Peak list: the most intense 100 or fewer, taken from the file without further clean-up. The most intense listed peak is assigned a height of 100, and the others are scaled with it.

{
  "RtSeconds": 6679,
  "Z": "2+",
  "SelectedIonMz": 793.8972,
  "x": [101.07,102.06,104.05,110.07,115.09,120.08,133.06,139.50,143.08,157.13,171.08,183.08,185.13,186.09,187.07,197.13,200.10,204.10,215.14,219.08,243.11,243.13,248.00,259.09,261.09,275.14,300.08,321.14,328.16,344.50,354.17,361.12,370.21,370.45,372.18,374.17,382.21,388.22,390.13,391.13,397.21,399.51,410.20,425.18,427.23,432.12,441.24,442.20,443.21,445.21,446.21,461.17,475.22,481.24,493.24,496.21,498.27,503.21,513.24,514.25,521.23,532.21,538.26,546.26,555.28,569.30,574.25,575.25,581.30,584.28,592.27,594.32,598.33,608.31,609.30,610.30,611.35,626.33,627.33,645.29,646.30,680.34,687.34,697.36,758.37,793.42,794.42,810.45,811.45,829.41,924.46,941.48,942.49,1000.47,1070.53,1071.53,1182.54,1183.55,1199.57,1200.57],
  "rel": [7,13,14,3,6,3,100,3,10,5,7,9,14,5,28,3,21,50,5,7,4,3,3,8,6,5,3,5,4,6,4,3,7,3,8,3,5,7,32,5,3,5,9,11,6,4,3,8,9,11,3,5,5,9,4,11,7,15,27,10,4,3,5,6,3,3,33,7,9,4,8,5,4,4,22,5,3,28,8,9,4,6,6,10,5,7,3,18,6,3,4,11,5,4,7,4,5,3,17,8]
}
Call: AQQNAIALMEEIAAN (confidence 99%)
Monoisotopic mass: 1585.7770 Da
Mass error: +1.8 ppm
Matched intensity: 73%
Bond coverage: 13 of 14
Residues the ladder does not order: A1-Q2
Peak labels: 133.06 = y1, 204.10 = y2, 275.14 = y3, 388.22 = y4, 200.10 = b2, 328.16 = b3, 442.20 = b4, 513.24 = b5, 626.33 = b6, 697.36 = b7, 810.45 = b8, 941.48 = b9, 1070.53 = b10, 1199.57 = b11, 186.09 = y2-18, 187.07 = y2-17, 370.21 = y4-18, 183.08 = b2-17, 425.18 = b4-17, 496.21 = b5-17, 608.31 = b6-18, 609.30 = b6-17, 680.34 = b7-17, 924.46 = b9-17, 1182.54 = b11-17, 598.33 = a6, 115.09 = int AA-28, 143.08 = int AA, 157.13 = int AI-28, 185.13 = int AI, 215.14 = int EI-28, 243.11 = int QN, 243.13 = int EI, 259.09 = int EE, 261.09 = int ME, 372.18 = int EEI, 374.17 = int LME, 390.13 = int MEE, 427.23 = int QNAI, 443.21 = int EEIA, 445.21 = int ALME, 503.21 = int LMEE, 101.07 = imm Q, 102.06 = imm E, 104.05 = imm M, 391.13 = int MEE M+1, 446.21 = int ALME M+1, 514.25 = b5 M+1, 610.30 = b6-17 M+1, 627.33 = b6 M+1, 811.45 = b8 M+1, 942.49 = b9 M+1, 1071.53 = b10 M+1, 1183.55 = b11-17 M+1, 1200.57 = b11 M+1

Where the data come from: Conditions of this sample: material: cell-free expression reaction (PURE system); time: 16 h at 37 °C; extract: tryptic digest. Digested with trypsin. Analysis was carried out on Q Exactive.